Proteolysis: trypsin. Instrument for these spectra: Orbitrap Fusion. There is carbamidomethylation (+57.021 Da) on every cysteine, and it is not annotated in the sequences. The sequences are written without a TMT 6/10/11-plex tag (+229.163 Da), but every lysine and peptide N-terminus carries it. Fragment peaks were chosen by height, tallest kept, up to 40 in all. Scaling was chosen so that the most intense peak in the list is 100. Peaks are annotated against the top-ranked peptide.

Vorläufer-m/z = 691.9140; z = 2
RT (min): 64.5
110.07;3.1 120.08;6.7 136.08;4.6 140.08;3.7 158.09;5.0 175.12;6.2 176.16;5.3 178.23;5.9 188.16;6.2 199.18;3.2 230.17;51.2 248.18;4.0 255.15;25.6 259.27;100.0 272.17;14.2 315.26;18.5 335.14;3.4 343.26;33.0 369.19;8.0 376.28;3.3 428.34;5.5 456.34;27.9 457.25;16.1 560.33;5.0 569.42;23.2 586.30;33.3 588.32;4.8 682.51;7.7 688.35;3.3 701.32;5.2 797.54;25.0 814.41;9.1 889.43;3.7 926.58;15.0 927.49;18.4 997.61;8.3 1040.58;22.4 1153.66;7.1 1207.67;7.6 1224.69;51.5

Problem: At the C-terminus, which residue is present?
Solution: R (arginine).

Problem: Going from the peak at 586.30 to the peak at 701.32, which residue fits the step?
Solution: The interval measures 115.02 and matches aspartate (D), residue mass 115.03.

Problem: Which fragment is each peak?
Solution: 175.12 (y1+ +R), 272.17 (y2+ +P), 457.25 (y4+ +AN), 586.30 (y5+ +E), 701.32 (y6+ +D), 814.41 (y7+ +I), 927.49 (y8+ +I), 1040.58 (y9+ +I), 343.26 (b1+ +L), 456.34 (b2+ +I), 569.42 (b3+ +I), 682.51 (b4+ +I), 797.54 (b5+ +D), 926.58 (b6+ +E), 997.61 (b7+ +A), 158.09 (y1-NH3+), 255.15 (y2-NH3+), 369.19 (y3-NH3+), 315.26 (a1+), 428.34 (a2+), 230.17 (cleaved tag)

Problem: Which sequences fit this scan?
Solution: LIIIDEANPR
Reliability: very strong, 99%
Other candidates: n/a